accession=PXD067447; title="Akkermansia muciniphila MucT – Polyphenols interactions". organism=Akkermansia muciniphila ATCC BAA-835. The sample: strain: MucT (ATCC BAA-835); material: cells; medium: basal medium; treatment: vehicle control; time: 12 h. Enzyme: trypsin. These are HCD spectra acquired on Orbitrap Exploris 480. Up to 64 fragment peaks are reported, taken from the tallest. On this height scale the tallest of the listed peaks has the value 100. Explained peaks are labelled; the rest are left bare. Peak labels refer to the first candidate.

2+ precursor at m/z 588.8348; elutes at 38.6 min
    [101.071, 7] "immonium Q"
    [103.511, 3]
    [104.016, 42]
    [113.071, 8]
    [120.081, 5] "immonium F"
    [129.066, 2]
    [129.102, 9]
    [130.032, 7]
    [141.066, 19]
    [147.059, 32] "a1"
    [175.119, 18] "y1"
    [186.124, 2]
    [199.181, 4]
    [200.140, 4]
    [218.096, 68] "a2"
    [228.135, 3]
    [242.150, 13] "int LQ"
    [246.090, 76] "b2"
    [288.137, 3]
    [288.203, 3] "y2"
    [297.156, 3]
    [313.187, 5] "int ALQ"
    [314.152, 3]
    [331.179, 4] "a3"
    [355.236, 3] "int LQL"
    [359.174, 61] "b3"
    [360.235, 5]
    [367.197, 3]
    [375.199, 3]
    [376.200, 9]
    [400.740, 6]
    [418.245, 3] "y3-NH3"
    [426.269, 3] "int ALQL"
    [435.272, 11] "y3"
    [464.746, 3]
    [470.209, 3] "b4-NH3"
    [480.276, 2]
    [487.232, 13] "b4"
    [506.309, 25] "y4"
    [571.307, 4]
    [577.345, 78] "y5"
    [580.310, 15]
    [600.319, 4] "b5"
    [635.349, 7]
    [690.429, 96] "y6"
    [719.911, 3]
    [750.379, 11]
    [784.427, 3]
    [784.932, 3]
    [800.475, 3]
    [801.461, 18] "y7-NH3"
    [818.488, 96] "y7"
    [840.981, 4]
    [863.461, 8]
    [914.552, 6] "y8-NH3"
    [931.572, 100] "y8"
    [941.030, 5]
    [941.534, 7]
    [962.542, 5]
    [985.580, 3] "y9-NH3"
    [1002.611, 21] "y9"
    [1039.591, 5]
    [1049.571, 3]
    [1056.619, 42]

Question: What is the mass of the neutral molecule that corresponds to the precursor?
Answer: M = (m/z − 1.00728) × 2 = 1175.655 Da.

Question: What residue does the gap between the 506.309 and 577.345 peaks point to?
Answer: Peak-to-peak difference 71.036; matches alanine (A), residue mass 71.037.

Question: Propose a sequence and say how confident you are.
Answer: {"C[Propionamide]ALQLAAFIR": "90%"}

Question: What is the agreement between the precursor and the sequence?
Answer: Taking 588.8315 as the calculated m/z, the error equals +5.6 ppm.